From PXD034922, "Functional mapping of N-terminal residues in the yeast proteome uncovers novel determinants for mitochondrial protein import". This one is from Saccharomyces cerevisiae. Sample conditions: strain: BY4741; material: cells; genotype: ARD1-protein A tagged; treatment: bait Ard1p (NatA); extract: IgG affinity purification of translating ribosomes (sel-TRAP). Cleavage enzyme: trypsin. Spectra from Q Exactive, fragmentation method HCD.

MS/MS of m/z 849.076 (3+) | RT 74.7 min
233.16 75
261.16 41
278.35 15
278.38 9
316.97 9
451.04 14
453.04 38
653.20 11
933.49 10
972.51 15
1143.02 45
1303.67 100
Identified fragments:
972.51	y7
1303.67	y10 +PSF
1143.02	y18^2+
261.16	b2 +LF
233.16	a2
Possible identities:
1. LFSEMDEDFKPSFEWQQLIR 0.60
Observed mass: 2544.206 Da